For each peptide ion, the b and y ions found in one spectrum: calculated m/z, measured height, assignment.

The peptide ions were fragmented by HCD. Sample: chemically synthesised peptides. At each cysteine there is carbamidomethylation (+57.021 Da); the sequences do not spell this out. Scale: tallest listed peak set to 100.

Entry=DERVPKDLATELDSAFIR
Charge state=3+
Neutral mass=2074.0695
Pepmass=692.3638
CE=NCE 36
	175.119 -- 27 [y1]
	245.077 -- 5 [b2]
	288.203 -- 6 [y2]
	354.687 -- 2 [y6++]
	363.201 -- 9 [b6++]
	401.178 -- 34 [b3]
	411.229 -- 1 [y7++]
	420.714 -- 46 [b7++]
	435.271 -- 13 [y3]
	477.256 -- 19 [b8++]
	500.246 -- 57 [b4]
	506.309 -- 16 [y4]
	512.775 -- 6 [b9++]
	563.299 -- 4 [b10++]
	593.341 -- 100 [y5]
	597.299 -- 6 [b5]
	627.820 -- 5 [b11++]
	684.362 -- 1 [b12++]
	708.367 -- 98 [y6]
	725.394 -- 32 [b6]
	741.875 -- 2 [b13++]
	821.452 -- 89 [y7]
	840.421 -- 49 [b7]
	950.494 -- 56 [y8]
	953.505 -- 10 [b8]
	1024.542 -- 11 [b9]
	1051.542 -- 79 [y9]
	1122.579 -- 35 [y10]
	1235.663 -- 6 [y11]
	1254.632 -- 2 [b11]
	1350.690 -- 3 [y12]

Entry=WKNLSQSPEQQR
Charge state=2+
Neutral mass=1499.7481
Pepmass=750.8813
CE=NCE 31
	175.119 -- 6 [y1]
	303.178 -- 5 [y2]
	315.182 -- 22 [b2]
	429.224 -- 20 [b3]
	431.236 -- 9 [y3]
	542.309 -- 7 [b4]
	560.279 -- 1 [y4]
	629.341 -- 3 [b5]
	657.331 -- 35 [y5]
	657.842 -- 28 [y11++]
	663.826 -- 5 [b11++]
	744.363 -- 37 [y6]
	757.399 -- 4 [b6]
	844.431 -- 4 [b7]
	872.422 -- 27 [y7]
	959.454 -- 73 [y8]
	1072.538 -- 34 [y9]
	1186.581 -- 100 [y10]
	1326.644 -- 3 [b11]

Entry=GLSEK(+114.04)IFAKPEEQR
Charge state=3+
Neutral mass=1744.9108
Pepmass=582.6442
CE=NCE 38
	171.113 -- 14 [b2]
	175.119 -- 7 [y1]
	258.145 -- 4 [b3]
	303.178 -- 20 [y2]
	315.166 -- 3 [b5++]
	329.661 -- 13 [y5++]
	393.709 -- 4 [y6++]
	429.227 -- 1 [y7++]
	432.220 -- 11 [y3]
	502.762 -- 7 [y8++]
	559.304 -- 6 [y9++]
	561.263 -- 10 [y4]
	629.325 -- 2 [b5]
	658.315 -- 100 [y5]
	680.373 -- 10 [y10++]
	742.409 -- 1 [b6]
	744.894 -- 3 [y11++]
	786.410 -- 21 [y6]
	788.410 -- 11 [y12++]
	857.448 -- 26 [y7]
	1004.516 -- 45 [y8]
	1117.600 -- 16 [y9]

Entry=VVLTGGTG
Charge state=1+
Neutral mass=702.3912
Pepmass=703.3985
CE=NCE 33
	177.087 -- 14 [y2]
	199.144 -- 100 [b2]
	234.108 -- 12 [y3]
	291.130 -- 5 [y4]
	312.228 -- 36 [b3]
	392.178 -- 37 [y5]
	413.276 -- 19 [b4]
	470.297 -- 4 [b5]
	505.262 -- 20 [y6]
	527.319 -- 4 [b6]
	604.330 -- 2 [y7]
	628.366 -- 2 [b7]

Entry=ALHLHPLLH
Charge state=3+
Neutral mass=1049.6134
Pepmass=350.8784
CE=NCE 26
	156.077 -- 76 [y1]
	185.128 -- 9 [b2]
	240.152 -- 100 [y4++]
	269.161 -- 28 [y2]
	286.669 -- 13 [b5++]
	308.682 -- 6 [y5++]
	322.187 -- 22 [b3]
	335.195 -- 2 [b6++]
	365.224 -- 11 [y6++]
	382.245 -- 19 [y3]
	391.737 -- 3 [b7++]
	433.753 -- 77 [y7++]
	435.271 -- 13 [b4]
	479.298 -- 51 [y4]
	490.295 -- 13 [y8++]
	572.330 -- 8 [b5]
	616.357 -- 15 [y5]
	729.441 -- 7 [y6]

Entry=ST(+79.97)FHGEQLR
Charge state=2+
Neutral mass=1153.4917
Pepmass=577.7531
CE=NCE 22
	175.119 -- 10 [y1]
	269.053 -- 3 [b2]
	288.203 -- 5 [y2]
	370.196 -- 43 [y6++]
	416.122 -- 2 [b3]
	416.262 -- 10 [y3]
	443.730 -- 100 [y7++]
	534.237 -- 5 [y8++]
	545.304 -- 9 [y4]
	553.181 -- 23 [b4]
	602.326 -- 79 [y5]
	610.202 -- 4 [b5]
	739.245 -- 7 [b6]
	739.385 -- 44 [y6]
	867.303 -- 3 [b7]
	886.453 -- 8 [y7]
	980.387 -- 7 [b8]

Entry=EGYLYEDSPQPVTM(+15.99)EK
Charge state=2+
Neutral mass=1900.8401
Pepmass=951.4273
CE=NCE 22
	147.113 -- 5 [y1]
	276.155 -- 8 [y2]
	350.135 -- 26 [b3]
	423.191 -- 15 [y3]
	463.219 -- 20 [b4]
	524.238 -- 45 [y4]
	623.307 -- 2 [y5]
	626.282 -- 23 [b5]
	720.360 -- 100 [y6]
	755.325 -- 20 [b6]
	776.864 -- 16 [y13++]
	848.418 -- 4 [y7]
	858.395 -- 8 [y14++]
	870.352 -- 20 [b7]
	945.471 -- 73 [y8]
	957.384 -- 28 [b8]
	1032.503 -- 36 [y9]
	1147.530 -- 32 [y10]
	1182.495 -- 35 [b10]
	1276.573 -- 37 [y11]
	1378.616 -- 12 [b12]
	1439.636 -- 20 [y12]
	1479.664 -- 3 [b13]
	1552.720 -- 2 [y13]

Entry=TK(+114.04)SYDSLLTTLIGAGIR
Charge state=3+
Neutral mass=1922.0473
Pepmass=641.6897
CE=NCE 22
	175.119 -- 4 [y1]
	288.203 -- 4 [y2]
	293.687 -- 3 [y6++]
	344.193 -- 3 [b2]
	345.224 -- 14 [y3]
	350.229 -- 2 [y7++]
	400.753 -- 4 [y8++]
	416.262 -- 18 [y4]
	451.277 -- 8 [y9++]
	455.219 -- 5 [b7++]
	473.283 -- 97 [y5]
	507.819 -- 3 [y10++]
	511.761 -- 20 [b8++]
	562.285 -- 17 [b9++]
	586.367 -- 100 [y6]
	612.809 -- 11 [b10++]
	669.351 -- 20 [b11++]
	699.451 -- 25 [y7]
	709.315 -- 1 [b5]
	725.893 -- 16 [b12++]
	754.404 -- 6 [b13++]
	789.922 -- 3 [b14++]
	790.438 -- 3 [y15++]
	796.347 -- 6 [b6]
	800.499 -- 22 [y8]
	818.433 -- 3 [b15++]
	901.547 -- 26 [y9]
	909.431 -- 29 [b7]
	1014.631 -- 4 [y10]
	1022.515 -- 16 [b8]
	1123.563 -- 5 [b9]
	1224.611 -- 5 [b10]
	1337.695 -- 5 [b11]

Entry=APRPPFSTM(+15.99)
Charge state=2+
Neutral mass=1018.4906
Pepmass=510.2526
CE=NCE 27
	166.053 -- 100 [y1]
	169.097 -- 3 [b2]
	260.156 -- 1 [b5++]
	267.101 -- 54 [y2]
	325.198 -- 37 [b3]
	333.690 -- 2 [b6++]
	354.133 -- 16 [y3]
	377.206 -- 3 [b7++]
	422.251 -- 3 [b4]
	427.730 -- 3 [b8++]
	474.734 -- 20 [y8++]
	598.254 -- 2 [y5]
	666.372 -- 80 [b6]
	695.307 -- 38 [y6]
	753.404 -- 57 [b7]
	851.408 -- 10 [y7]
	854.452 -- 71 [b8]
	948.461 -- 4 [y8]

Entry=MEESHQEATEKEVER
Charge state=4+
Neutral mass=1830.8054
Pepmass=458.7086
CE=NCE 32
	175.119 -- 41 [y1]
	261.090 -- 13 [b2]
	304.162 -- 19 [y2]
	330.687 -- 23 [y5++]
	395.209 -- 6 [y6++]
	403.230 -- 56 [y3]
	445.733 -- 9 [y7++]
	452.557 -- 36 [y11+++]
	471.685 -- 2 [b8++]
	481.251 -- 16 [y8++]
	481.567 -- 25 [y12+++]
	524.581 -- 13 [y13+++]
	532.273 -- 100 [y4]
	545.772 -- 18 [y9++]
	553.239 -- 3 [b14+++]
	567.596 -- 22 [y14+++]
	609.802 -- 20 [y10++]
	660.367 -- 46 [y5]
	678.331 -- 23 [y11++]
	721.847 -- 21 [y12++]
	786.368 -- 5 [y13++]
	789.410 -- 21 [y6]
	890.458 -- 12 [y7]
	961.495 -- 5 [y8]
	1090.537 -- 5 [y9]
	1218.596 -- 4 [y10]